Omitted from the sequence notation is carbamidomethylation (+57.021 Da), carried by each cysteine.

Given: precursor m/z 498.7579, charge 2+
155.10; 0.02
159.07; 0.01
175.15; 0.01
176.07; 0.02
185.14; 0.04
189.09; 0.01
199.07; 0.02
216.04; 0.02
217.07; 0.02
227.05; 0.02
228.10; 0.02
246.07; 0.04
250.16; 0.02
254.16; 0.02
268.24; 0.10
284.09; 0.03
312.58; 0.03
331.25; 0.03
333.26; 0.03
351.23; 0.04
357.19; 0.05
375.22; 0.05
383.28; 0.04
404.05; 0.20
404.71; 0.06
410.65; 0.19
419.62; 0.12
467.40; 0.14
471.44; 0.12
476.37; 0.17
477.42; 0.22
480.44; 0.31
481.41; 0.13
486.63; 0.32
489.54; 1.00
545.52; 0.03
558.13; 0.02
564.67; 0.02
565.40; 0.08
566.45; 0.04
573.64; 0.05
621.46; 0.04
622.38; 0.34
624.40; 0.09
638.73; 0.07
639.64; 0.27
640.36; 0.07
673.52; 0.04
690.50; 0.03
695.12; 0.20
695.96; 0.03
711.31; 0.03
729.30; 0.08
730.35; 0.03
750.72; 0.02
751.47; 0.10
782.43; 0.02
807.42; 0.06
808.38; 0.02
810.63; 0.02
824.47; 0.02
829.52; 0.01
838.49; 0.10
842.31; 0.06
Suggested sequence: TGSEGAPEIK[Label:13C(6)15N(2)] 0.99
Modified residues: a heavy SILAC label on K10
Chemical formula: C35[13C]6H69N9[15N]2O17
Calculated mass: 995.5015 Da
Mass error: -0.2 ppm
Matched intensity: 43%
Taxon: Staphylococcus aureus
Peak annotations:
155.10; 0.02 unknown
159.07; 0.01 b2
175.15; 0.01 unknown
176.07; 0.02 unknown
185.14; 0.04 unknown
189.09; 0.01 unknown
199.07; 0.02 unknown
216.04; 0.02 unknown
217.07; 0.02 unknown
227.05; 0.02 unknown
228.10; 0.02 b3-18
246.07; 0.04 b3
250.16; 0.02 y2-18
254.16; 0.02 unknown
268.24; 0.10 y2
284.09; 0.03 unknown
312.58; 0.03 unknown
331.25; 0.03 unknown
333.26; 0.03 unknown
351.23; 0.04 unknown
357.19; 0.05 b4-18
375.22; 0.05 b4
383.28; 0.04 unknown
404.05; 0.20 unknown
404.71; 0.06 unknown
410.65; 0.19 unknown
419.62; 0.12 y8^2
467.40; 0.14 unknown
471.44; 0.12 unknown
476.37; 0.17 y4-18
477.42; 0.22 unknown
480.44; 0.31 unknown
481.41; 0.13 unknown
486.63; 0.32 unknown
489.54; 1.00 precursor-18^2
545.52; 0.03 unknown
558.13; 0.02 unknown
564.67; 0.02 unknown
565.40; 0.08 y5
566.45; 0.04 unknown
573.64; 0.05 unknown
621.46; 0.04 unknown
622.38; 0.34 y6
624.40; 0.09 unknown
638.73; 0.07 unknown
639.64; 0.27 unknown
640.36; 0.07 unknown
673.52; 0.04 unknown
690.50; 0.03 unknown
695.12; 0.20 unknown
695.96; 0.03 unknown
711.31; 0.03 b8-18
729.30; 0.08 b8
730.35; 0.03 b8 M+1
750.72; 0.02 unknown
751.47; 0.10 y7
782.43; 0.02 unknown
807.42; 0.06 unknown
808.38; 0.02 unknown
810.63; 0.02 unknown
824.47; 0.02 unknown
829.52; 0.01 unknown
838.49; 0.10 y8
842.31; 0.06 b9

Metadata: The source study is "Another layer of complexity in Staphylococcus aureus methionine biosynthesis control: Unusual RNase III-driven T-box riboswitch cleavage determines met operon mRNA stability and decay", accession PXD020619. Organism of origin: Staphylococcus aureus subsp. aureus str. Newman. The sample: strain: Newman; material: cells; medium: chemically defined medium without methionine; treatment: methionine addition after methionine deprivation; dose: 10 mM methionine. The protease here was trypsin. Expect fragment mass errors of up to 0.5 m/z.